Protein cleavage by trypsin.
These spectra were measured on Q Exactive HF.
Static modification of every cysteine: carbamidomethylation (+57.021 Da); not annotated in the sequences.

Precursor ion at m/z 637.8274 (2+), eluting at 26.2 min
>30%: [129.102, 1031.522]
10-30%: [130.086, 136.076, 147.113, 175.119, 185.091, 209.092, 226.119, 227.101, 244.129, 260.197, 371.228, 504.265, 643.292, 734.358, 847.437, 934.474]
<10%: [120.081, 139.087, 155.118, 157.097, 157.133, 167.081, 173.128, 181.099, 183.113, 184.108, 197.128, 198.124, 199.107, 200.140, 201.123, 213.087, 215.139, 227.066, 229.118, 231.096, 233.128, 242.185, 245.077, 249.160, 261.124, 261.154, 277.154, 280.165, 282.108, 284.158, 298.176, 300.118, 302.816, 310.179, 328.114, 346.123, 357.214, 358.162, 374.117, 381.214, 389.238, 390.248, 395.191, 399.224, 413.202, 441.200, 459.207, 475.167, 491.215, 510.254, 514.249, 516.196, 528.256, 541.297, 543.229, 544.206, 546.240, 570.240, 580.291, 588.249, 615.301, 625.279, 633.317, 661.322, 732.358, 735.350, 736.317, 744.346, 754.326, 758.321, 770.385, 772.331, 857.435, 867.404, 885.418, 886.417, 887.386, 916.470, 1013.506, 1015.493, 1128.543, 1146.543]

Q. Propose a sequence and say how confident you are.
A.
#1 KDPSLTEDELK [confident, 99%]

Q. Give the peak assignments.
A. 129.102: y1-H2O; 130.086: y1-NH3; 147.113: y1; 226.119: b2-H2O; 227.101: b2-NH3; 242.185: y2-H2O; 244.129: b2; 260.197: y2; 280.165: internal-PSL-H2O; 282.108: internal-DPS-H2O; 298.176: internal-PSL; 300.118: internal-DPS; 328.114: internal-TED-H2O; 346.123: internal-TED; 358.162: internal-DEL; 371.228: y3-H2O; 374.117: internal-EDE; 389.238: y3; 399.224: internal-PSLT; 413.202: internal-DPSL; 459.207: internal-LTED; 475.167: internal-TEDE; 504.265: y4; 541.297: b5; 615.301: y5-H2O; 633.317: y5; 643.292: internal-PSLTED; 734.358: y6; 847.437: y7; 886.417: b8; 916.470: y8-H2O; 934.474: y8; 1013.506: y9-H2O; 1031.522: y9; 1128.543: b10; 1146.543: y10

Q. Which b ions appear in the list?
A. b2, b5, b8 and b10.

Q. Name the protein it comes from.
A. Long-chain-fatty-acid--CoA ligase (fadD, B4EVV3, Proteus mirabilis), residues 504 to 514.

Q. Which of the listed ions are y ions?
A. y1, y2, y3, y4, y5, y6, y7, y8, y9 and y10.

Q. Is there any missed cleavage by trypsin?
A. Count: 1. Location: after K1.